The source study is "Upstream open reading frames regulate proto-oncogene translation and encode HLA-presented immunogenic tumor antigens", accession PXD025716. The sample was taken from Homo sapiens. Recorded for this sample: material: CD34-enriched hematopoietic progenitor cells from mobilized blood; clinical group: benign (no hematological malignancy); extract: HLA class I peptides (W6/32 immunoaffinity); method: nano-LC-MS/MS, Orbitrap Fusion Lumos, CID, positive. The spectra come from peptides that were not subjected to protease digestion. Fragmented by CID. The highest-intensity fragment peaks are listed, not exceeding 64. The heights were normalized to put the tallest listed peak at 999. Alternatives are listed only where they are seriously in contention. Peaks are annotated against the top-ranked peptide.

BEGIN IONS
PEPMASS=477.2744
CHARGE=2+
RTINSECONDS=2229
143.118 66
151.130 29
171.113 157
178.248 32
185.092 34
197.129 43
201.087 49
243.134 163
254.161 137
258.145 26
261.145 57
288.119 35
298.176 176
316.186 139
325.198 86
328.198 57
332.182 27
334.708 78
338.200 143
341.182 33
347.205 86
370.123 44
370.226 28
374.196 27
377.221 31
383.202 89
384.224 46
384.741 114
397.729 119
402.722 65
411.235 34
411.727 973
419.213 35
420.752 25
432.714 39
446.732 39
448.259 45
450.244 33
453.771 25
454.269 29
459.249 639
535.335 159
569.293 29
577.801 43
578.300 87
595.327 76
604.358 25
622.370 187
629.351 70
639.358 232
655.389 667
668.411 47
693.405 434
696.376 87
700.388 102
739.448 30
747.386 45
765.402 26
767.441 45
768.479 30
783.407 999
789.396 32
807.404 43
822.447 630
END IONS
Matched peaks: y2 +EL (261.15); y3 +A (332.18); y4 +S (419.21); y6 +PL (629.35); y7 +A (700.39); b2 +RP (254.16); b3 +A (325.20); b5 +PL (535.34); b6 +S (622.37); b7 +A (693.41); b7^2 (347.21); b8 +E (822.45); b8^2 (411.73); y2-H2O (243.13); b6-H2O (604.36); b7-H2O^2 (338.20); b8-H2O^2 (402.72); int AE (201.09); int SAE (288.12); int PLS (298.18)
Call: RPAPLSAEL
ID confidence: very strong, 99%
Mods: none; Elemental formula: C42H72N12O13; Calculated monoisotopic mass: 952.5342 Da; Precursor mass error: +0.1 ppm; Backbone bonds with an ion: 6 of 8; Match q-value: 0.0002; Protein match: Diphosphomevalonate decarboxylase (MVD, P53602); Position in protein: 346-354; Organism: Homo sapiens; Order taken from the database: R1-P2, P4-L5